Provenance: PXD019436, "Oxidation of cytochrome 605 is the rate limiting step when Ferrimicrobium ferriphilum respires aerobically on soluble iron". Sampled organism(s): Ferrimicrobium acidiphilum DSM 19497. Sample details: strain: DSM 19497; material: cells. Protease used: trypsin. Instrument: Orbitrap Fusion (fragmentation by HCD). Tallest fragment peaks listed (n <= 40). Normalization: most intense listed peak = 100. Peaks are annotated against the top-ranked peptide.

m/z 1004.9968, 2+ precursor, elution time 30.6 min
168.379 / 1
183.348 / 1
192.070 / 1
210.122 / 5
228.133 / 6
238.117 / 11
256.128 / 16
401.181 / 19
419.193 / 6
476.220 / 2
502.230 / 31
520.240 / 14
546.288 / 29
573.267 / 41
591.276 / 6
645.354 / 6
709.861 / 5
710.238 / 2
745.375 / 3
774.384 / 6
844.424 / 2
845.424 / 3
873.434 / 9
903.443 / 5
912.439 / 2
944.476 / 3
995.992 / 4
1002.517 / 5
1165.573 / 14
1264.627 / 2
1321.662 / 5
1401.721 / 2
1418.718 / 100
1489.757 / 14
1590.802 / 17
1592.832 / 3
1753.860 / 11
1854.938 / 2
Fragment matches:
228.133: a2
238.117: b2-H2O
256.128: b2
401.181: b3-H2O
419.193: b3
502.230: b4-H2O
520.240: b4
546.288: y5
573.267: b5-H2O
591.276: b5
645.354: y6
709.861: y13(2+)
745.375: y14(2+)
844.424: b8
903.443: y8
995.992: precursor-H2O(2+)
1002.517: y9
1165.573: y10
1264.627: y11
1321.662: y12
1418.718: y13
1489.757: y14
1590.802: y15
1753.860: y16
Best match: (+57.02)-PTYTAPGVYVEEVPSSQK [about even]
Measured neutral mass: 2007.979 Da